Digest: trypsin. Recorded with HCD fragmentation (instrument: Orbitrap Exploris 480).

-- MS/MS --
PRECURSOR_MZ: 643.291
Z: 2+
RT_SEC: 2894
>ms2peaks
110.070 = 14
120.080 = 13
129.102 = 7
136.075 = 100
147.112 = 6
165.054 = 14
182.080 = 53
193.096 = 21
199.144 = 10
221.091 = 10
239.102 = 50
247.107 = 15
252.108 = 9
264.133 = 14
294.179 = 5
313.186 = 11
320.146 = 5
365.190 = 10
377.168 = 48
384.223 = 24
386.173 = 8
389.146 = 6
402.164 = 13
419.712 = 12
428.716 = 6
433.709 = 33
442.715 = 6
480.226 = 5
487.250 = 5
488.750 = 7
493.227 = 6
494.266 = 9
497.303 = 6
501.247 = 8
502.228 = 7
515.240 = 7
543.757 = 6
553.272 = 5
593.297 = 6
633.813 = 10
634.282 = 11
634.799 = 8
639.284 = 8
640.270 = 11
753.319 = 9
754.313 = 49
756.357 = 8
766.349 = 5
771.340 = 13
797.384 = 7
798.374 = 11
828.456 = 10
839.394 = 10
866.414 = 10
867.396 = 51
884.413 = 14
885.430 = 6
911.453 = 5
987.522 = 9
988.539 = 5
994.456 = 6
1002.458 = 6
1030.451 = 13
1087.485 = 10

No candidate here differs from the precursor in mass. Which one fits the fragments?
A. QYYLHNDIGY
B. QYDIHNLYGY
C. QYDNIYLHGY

Answer: B

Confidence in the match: 90%
Interpreted peaks:
mz,ion
182.080,y1
239.102,y2
402.164,y3
766.349,y6
994.456,y8
771.340,b6
386.173,b6++
442.715,b7++
221.091,y2-H2O
389.146,b3-H2O
502.228,b4-H2O
639.284,b5-H2O
640.270,b5-NH3
320.146,b5-H2O++
754.313,b6-NH3
377.168,b6-H2O++
866.414,b7-H2O
867.396,b7-NH3
433.709,b7-H2O++
1030.451,b8-NH3
1087.485,b9-NH3
543.757,b9-H2O++
264.133,a2
634.282,parent-H2O++
252.108,HN internal
365.190,IHN internal
110.070,imm(H)
136.075,imm(Y)